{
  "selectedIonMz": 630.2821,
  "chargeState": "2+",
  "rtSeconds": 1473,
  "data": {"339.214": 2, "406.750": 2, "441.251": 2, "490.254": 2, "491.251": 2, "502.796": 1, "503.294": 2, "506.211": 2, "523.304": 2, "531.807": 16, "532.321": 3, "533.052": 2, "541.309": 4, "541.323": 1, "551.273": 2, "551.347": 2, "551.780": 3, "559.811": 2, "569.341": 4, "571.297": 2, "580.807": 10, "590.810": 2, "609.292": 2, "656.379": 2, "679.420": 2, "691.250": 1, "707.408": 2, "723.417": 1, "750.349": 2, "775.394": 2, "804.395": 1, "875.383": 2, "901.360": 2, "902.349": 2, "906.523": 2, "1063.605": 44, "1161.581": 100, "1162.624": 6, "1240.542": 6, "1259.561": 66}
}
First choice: S(ph)LS(ph)RSPLPSR (prob. 80%); else S(ph)LSRS(ph)PLPSR (prob. 10%)
Protein: Cyclin-dependent kinase 12 (CDK12, Q9NYV4); Location: 341-350; Organism: Homo sapiens
Peak identities (top candidate): 1259.561 is precursor+ | 569.341 is y5+ | 441.251 is y8-H3PO4++ | 901.360 is b7+ | 656.379 is y6+ | 506.211 is b4-H3PO4+

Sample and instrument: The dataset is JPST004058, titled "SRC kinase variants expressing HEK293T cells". The specimen is from Homo sapiens. Conditions of this sample: strain: HEK293T; material: cell lysate; extract: TiO2 phosphopeptide enrichment. Digest: trypsin.